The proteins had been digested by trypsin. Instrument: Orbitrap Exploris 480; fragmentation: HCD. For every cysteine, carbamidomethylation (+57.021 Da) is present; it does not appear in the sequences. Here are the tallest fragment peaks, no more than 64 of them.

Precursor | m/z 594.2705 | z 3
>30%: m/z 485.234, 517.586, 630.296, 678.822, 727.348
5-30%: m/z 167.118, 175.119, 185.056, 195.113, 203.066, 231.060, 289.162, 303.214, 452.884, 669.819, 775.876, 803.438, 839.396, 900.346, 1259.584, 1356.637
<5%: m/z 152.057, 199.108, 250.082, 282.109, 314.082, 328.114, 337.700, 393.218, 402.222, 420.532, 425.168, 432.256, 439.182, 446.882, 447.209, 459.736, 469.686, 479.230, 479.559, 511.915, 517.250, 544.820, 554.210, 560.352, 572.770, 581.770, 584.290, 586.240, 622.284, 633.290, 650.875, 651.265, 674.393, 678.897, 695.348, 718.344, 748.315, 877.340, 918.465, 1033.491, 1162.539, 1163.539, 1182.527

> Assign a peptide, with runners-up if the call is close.
DDPPPPEDDENKEKR [99%]

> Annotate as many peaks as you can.
y11^2 (678.822); y12^2 (727.348); y10^2 (630.296); y12^3 (485.234); y13^3 (517.586); y10 (1259.584); y1 (175.119); int. PP (195.113); y2 (303.214); a2 (203.066); y13^2 (775.876); y11-H2O^2 (669.819); int. PP-CO (167.118); b2 (231.060); y11 (1356.637); y6 (803.438); y5^2 (337.700); y6^2 (402.222); y7^2 (459.736); y8 (1033.491); b3 (328.114); y7 (918.465); y3 (432.256); y5 (674.393); y8^2 (517.250); int. PPED (439.182); y6-H2O^2 (393.218); y12-H2O^2 (718.344); int. PPPEDD (651.265); y9 13C (1163.539); y4 (560.352); y9^2 (581.770); b4 (425.168); y9 (1162.539); int. PPPPED (633.290); b7 (748.315); int. PPEDD (554.210); y9-H2O^2 (572.770)